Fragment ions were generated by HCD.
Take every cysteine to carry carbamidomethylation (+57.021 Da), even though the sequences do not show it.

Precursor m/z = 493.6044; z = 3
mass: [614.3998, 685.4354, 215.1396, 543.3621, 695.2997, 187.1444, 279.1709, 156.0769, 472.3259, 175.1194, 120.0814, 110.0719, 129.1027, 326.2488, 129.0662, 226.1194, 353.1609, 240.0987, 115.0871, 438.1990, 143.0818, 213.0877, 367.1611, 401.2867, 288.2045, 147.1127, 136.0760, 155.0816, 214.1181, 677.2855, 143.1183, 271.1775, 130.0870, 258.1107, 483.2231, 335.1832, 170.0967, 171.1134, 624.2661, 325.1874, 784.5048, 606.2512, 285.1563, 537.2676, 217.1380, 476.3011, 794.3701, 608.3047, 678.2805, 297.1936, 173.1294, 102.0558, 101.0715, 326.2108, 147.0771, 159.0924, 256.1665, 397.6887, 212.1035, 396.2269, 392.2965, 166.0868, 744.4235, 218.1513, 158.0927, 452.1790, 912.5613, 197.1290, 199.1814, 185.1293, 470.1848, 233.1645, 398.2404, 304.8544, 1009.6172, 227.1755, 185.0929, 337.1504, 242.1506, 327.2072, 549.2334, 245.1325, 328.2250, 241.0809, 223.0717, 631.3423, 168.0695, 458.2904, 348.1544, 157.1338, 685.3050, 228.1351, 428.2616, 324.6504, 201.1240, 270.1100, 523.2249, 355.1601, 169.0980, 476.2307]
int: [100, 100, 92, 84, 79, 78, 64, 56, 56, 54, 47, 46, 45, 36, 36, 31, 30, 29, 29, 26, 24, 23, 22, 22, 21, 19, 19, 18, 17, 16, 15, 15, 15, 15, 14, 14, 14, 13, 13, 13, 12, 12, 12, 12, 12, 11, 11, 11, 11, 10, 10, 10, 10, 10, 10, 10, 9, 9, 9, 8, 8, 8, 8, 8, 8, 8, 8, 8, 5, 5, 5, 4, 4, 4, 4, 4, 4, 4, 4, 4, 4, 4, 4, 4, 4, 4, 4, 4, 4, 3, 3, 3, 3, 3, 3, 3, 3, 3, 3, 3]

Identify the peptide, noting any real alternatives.
EQPDPGAVAAAAILR
Estimated confidence: near certain, 99%

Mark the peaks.
- 101.07: imm Q
- 102.06: a1
- 158.09: y1-NH3
- 175.12: y1
- 214.12: int AAA
- 226.12: int PGA
- 228.14: int GAV
- 240.10: b2-H2O
- 241.08: b2-NH3
- 242.15: int AVA
- 256.17: int AAI
- 258.11: b2
- 270.11: int DPG
- 271.18: y2-NH3
- 285.16: int AAAA
- 288.20: y2
- 325.19: int PGAV
- 337.15: b3-H2O
- 355.16: b3
- 367.16: int PDPG
- 396.23: int PGAVA
- 401.29: y3
- 438.20: int QPDP
- 452.18: b4-H2O
- 470.18: b4
- 472.33: y4
- 537.27: int PDPGAV
- 543.36: y5
- 549.23: b5-H2O
- 606.25: b6-H2O
- 614.40: y6
- 624.27: b6
- 677.29: b7-H2O
- 678.28: b7-NH3
- 685.44: y7
- 695.30: b7
- 784.50: y8
- 794.37: b8
- 912.56: y10
- 1009.62: y11

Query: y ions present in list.
y1, y2, y3, y4, y5, y6, y7, y8, y10 and y11.